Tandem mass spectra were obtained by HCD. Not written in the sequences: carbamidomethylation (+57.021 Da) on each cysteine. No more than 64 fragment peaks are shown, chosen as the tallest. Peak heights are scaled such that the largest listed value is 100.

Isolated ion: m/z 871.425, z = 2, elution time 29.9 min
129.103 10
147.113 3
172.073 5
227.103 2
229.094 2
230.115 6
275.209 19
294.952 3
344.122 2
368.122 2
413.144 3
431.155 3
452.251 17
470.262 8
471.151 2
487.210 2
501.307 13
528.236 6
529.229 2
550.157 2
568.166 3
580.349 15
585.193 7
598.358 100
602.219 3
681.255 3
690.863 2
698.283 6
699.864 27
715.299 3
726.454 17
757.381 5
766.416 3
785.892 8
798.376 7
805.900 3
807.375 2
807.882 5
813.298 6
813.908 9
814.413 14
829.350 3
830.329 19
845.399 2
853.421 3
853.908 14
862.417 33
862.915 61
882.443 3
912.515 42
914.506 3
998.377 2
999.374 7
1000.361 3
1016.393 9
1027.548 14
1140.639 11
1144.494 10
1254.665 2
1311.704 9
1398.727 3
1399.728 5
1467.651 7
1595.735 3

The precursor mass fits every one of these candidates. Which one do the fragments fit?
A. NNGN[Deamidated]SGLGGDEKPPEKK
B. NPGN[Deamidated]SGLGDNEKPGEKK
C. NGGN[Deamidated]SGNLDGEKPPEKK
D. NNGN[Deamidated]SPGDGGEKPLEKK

Selected: C, NGGN[Deamidated]SGNLDGEKPPEKK. Matching the b and y ions to the spectrum gives 16 for A, 6 for B, 27 for C and 10 for D.

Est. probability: 99%
Assigned peaks: {"129.103": "y1-H2O", "147.113": "y1", "172.073": "b2", "227.103": "internal PE", "229.094": "b3", "275.209": "y2", "344.122": "b4", "413.144": "b5-H2O", "431.155": "b5", "452.251": "internal EKPP", "471.151": "b6-NH3", "501.307": "y4", "580.349": "y5-H2O", "585.193": "b7-NH3", "598.358": "y5", "602.219": "b7", "690.863": "y13-H2O²⁺", "698.283": "b8-NH3", "699.864": "y13²⁺", "715.299": "b8", "726.454": "y6", "757.381": "y14²⁺", "785.892": "y15²⁺", "798.376": "b16²⁺", "805.900": "y16-NH3²⁺", "813.298": "b9-NH3", "814.413": "y16²⁺", "830.329": "b9", "862.417": "precursor-H2O²⁺", "862.915": "precursor-NH3²⁺", "912.515": "y8", "998.377": "b11-H2O", "999.374": "b11-NH3", "1016.393": "b11", "1027.548": "y9", "1140.639": "y10", "1144.494": "b12", "1254.665": "y11", "1311.704": "y12", "1398.727": "y13", "1467.651": "b15", "1595.735": "b16"}